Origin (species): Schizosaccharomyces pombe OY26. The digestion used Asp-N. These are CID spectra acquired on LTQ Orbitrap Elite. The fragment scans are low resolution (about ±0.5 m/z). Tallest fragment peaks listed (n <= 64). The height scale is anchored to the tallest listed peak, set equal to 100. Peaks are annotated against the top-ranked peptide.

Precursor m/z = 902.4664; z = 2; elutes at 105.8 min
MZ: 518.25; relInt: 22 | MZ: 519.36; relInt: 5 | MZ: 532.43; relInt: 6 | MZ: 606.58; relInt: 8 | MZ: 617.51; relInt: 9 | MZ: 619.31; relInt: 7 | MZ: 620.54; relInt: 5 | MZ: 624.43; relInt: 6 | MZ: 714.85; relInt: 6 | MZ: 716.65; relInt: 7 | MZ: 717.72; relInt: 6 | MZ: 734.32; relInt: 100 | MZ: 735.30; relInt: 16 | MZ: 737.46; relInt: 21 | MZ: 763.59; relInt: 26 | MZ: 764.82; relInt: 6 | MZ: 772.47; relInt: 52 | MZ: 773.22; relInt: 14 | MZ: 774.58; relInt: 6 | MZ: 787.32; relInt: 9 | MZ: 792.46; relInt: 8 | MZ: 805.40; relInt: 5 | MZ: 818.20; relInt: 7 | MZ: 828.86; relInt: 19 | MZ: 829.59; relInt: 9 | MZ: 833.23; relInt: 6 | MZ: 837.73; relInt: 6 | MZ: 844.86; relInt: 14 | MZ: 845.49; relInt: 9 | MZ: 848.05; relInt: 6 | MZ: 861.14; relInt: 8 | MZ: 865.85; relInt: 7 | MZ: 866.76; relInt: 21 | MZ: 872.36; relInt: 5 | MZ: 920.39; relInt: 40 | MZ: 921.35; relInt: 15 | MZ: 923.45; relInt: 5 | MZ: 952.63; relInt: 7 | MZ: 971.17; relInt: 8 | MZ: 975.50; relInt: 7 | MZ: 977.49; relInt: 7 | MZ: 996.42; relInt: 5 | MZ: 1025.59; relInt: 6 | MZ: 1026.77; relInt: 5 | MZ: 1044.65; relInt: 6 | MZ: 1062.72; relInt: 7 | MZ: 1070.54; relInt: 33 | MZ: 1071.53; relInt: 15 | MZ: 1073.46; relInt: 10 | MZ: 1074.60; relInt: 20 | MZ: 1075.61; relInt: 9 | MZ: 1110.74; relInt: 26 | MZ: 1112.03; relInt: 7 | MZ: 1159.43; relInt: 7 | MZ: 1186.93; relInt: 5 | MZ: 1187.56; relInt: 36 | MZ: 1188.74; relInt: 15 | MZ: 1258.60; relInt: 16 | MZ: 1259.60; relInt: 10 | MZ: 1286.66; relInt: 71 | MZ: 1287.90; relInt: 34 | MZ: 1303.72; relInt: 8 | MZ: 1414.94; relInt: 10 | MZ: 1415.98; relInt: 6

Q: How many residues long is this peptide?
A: Residues: 15.

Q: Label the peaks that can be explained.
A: y4 at 518.25, y5 at 617.51, y7 at 787.32, y9 at 1070.54, y12++ at 714.85, y14++ at 844.86, b5 at 619.31, b6 at 734.32, b7 at 920.39, b9 at 1074.60, b10 at 1187.56, b11 at 1286.66, b13++ at 772.47, a11 at 1258.60, y4 isotope at 519.36, b6 isotope at 735.30, b7 isotope at 921.35, y9 isotope at 1071.53, b9 isotope at 1075.61, b10 isotope at 1188.74

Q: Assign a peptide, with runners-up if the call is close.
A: DIFRSDWPGLVKELE 0.99